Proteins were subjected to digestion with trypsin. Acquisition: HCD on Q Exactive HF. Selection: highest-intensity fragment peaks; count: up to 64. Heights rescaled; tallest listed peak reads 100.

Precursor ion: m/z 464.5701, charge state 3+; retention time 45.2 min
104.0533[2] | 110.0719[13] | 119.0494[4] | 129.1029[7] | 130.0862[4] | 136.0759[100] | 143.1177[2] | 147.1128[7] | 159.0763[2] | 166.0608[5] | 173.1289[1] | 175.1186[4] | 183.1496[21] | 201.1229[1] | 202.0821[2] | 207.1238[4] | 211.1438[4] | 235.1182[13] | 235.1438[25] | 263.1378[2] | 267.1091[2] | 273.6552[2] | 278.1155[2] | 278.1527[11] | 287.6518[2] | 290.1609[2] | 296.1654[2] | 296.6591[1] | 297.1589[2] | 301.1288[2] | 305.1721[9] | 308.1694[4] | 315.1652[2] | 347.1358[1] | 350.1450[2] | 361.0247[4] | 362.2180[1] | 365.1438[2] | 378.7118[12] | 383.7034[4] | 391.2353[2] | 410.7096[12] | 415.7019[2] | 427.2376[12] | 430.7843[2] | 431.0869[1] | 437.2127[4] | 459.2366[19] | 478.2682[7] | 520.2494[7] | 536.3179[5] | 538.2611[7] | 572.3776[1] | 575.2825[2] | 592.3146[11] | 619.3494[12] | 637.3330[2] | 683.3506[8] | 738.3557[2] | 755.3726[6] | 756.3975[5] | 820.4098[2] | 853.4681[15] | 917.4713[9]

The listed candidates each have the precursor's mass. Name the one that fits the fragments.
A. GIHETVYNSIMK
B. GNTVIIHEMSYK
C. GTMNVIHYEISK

Which one? A, GIHETVYNSIMK. Tally of matched b and y ions: 11 for A, 1 for B and 2 for C.

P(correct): 99%
Assignments:
mz,ion
147.1128,y1
278.1527,y2
391.2353,y3
478.2682,y4
592.3146,y5
296.6591,y5²⁺
755.3726,y6
308.1694,b3
437.2127,b4
538.2611,b5
637.3330,b6
129.1029,y1-H2O
130.0862,y1-NH3
575.2825,y5-NH3
287.6518,y5-H2O²⁺
738.3557,y6-NH3
290.1609,b3-H2O
520.2494,b5-H2O
143.1177,a2
173.1289,internal TV-CO
201.1229,internal TV
202.0821,internal NS
235.1438,internal VY-CO
263.1378,internal VY
267.1091,internal HE
278.1155,internal YN
315.1652,internal NSI
347.1358,internal YNS-H2O
365.1438,internal YNS
104.0533,immonium M
110.0719,immonium H
136.0759,immonium Y